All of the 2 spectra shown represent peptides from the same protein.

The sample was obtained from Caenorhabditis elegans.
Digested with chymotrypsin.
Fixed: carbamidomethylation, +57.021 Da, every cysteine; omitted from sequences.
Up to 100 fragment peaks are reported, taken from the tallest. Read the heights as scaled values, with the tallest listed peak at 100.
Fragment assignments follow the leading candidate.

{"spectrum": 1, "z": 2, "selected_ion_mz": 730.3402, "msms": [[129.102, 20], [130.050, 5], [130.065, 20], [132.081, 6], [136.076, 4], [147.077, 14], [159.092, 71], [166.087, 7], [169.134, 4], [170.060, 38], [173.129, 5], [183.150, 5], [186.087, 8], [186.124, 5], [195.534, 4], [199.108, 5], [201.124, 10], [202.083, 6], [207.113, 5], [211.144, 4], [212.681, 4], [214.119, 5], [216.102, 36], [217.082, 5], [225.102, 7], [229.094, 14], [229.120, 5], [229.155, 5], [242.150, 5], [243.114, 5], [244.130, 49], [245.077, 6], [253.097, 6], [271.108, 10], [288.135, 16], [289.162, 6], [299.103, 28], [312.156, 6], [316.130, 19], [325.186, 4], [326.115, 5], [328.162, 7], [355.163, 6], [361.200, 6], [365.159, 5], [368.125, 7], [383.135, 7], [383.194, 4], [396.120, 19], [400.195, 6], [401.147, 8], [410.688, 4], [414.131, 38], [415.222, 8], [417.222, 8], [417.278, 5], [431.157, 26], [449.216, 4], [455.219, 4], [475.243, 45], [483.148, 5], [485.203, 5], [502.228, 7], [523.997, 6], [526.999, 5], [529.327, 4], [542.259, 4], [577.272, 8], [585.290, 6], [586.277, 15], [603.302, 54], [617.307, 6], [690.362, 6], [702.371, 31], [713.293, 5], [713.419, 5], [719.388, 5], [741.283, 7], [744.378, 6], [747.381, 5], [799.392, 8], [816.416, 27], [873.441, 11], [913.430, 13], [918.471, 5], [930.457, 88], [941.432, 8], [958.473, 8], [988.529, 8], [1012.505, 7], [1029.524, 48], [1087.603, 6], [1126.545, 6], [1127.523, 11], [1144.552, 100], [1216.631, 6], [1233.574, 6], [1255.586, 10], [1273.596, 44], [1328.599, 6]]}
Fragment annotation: y10 = 1144.552; y8 = 930.457; imm. W = 159.092; y5 = 603.302; y9 = 1029.524; y4 = 475.243; y11 = 1273.596; y6 = 702.371; y7 = 816.416; b3 = 431.157; b2 = 316.130; a2 = 288.135; y5-NH3 = 586.277; int. NN = 229.094; y8-NH3 = 913.430; y10-NH3 = 1127.523; b11 = 1255.586; int. QG = 186.087; y7-NH3 = 799.392; int. VNN = 328.162; b6-NH3 = 741.283; y9-NH3 = 1012.505; y10-H2O = 1126.545; y2 = 361.200; int. ED = 245.077; y7-NH3++ = 400.195; int. VN-CO = 186.124; int. ED-CO = 217.082; int. VN = 214.119
Sequence: WEDVNNVQGGRW - almost certain

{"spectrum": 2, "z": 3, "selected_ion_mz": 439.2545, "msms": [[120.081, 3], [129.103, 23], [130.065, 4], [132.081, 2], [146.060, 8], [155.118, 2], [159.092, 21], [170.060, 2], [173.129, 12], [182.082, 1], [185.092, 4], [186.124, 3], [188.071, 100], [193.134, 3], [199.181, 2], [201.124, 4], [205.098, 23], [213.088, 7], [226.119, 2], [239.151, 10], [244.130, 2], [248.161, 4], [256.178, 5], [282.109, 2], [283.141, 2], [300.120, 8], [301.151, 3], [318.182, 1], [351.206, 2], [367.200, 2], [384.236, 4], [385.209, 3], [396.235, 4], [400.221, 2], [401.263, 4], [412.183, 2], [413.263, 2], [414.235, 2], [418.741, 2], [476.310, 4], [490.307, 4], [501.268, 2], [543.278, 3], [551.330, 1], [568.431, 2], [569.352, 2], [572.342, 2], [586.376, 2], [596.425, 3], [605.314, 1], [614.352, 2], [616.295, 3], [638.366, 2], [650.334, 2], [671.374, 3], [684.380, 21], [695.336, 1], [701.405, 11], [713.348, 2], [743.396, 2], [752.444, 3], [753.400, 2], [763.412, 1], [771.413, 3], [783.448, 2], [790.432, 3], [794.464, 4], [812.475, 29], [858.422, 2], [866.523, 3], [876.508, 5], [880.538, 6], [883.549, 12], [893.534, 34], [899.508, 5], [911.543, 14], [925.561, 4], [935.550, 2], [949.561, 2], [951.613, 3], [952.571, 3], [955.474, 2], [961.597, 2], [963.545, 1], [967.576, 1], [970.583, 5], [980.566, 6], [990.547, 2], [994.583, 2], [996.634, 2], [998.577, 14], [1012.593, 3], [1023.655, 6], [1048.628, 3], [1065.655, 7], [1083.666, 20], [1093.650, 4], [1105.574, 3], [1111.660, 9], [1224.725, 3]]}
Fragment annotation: b8-H2O = 893.534; b7 = 812.475; y1 = 205.098; b6 = 684.380; imm. W = 159.092; a10 = 1083.666; b9 = 998.577; b8 = 911.543; a8 = 883.549; b2-NH3 = 239.151; b10 = 1111.660; b9-H2O = 980.566; a9 = 970.583; b2 = 256.178; b3 = 384.236; b7-H2O = 794.464; b10-H2O = 1093.650; b2-NH3++ = 120.081; int. KGD = 301.151; b5 = 569.352; int. RQK = 413.263; int. GDKV = 400.221; y2 = 318.182
Sequence: VRQKGDKVSLW - almost certain

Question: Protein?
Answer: Eukaryotic translation initiation factor 4E-3 (ife-3, O61955).

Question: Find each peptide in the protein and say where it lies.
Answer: WEDVNNVQGGRW (97-108), VRQKGDKVSLW (154-164).

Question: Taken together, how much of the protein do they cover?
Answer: 9% of the protein: 23 of 251 residues.